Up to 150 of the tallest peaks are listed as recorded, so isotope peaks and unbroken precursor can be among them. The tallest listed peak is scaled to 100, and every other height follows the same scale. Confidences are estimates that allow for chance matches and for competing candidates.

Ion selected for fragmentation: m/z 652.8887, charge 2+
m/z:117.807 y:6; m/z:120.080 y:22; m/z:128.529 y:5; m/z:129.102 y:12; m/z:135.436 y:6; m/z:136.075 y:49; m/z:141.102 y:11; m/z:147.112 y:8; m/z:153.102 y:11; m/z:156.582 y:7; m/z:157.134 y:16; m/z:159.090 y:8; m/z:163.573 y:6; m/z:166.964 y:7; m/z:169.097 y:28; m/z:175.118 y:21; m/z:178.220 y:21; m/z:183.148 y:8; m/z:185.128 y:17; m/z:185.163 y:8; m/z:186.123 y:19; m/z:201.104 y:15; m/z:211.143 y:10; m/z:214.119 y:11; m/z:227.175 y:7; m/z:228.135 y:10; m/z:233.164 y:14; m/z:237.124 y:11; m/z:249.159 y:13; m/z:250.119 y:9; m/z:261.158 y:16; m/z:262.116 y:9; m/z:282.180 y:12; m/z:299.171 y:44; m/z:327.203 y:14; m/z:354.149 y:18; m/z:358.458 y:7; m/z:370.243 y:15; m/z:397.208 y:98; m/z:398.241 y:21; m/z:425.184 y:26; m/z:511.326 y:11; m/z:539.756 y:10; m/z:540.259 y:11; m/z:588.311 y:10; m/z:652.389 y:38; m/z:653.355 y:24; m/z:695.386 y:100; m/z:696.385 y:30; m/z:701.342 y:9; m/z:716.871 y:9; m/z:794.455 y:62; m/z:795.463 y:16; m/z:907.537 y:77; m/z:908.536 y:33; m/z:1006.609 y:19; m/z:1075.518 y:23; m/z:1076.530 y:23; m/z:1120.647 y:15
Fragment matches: 695.386 = y5; 907.537 = y7; 794.455 = y6; 136.075 = immonium Y; 299.171 = b3; 908.536 = y7 iso1; 696.385 = y5 iso1; 120.080 = immonium F; 398.241 = b4; 175.118 = y1; 1006.609 = y8; 186.123 = internal-NV-CO; 185.128 = b2; 795.463 = y6 iso1; 261.158 = internal-IF; 157.134 = a2; 1120.647 = y9; 370.243 = a4; 327.203 = internal-LNV; 233.164 = internal-IF-CO; 214.119 = internal-NV; 511.326 = b5; 211.143 = internal-PI; 228.135 = internal-LN; 183.148 = internal-PI-CO
Candidate peptides:
#1 ALNVLVPIFYR [almost certain]
PTMs: none | Molecular formula: C64H101N15O14 | Bond coverage: 6 of 10 | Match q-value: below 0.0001 | Source protein: ATP-binding cassette sub-family B member 6 (ABCB6, Q9NP58) | Protein positions: 277-287 | Neutral mass: 1303.763 Da | Stretches of unproven order: A1-L2, P7-Y10

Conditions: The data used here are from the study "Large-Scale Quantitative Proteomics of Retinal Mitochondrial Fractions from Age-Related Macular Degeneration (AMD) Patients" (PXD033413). This one is from Homo sapiens. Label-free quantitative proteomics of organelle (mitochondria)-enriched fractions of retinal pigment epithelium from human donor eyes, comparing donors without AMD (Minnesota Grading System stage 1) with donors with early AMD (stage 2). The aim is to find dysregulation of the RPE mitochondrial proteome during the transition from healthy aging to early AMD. Sample conditions: material: retinal pigment epithelium, organelle-enriched fraction; clinical group: early AMD (Minnesota Grading System stage 2). Peptides were produced with trypsin as the protease. Source instrument: Orbitrap Fusion Lumos.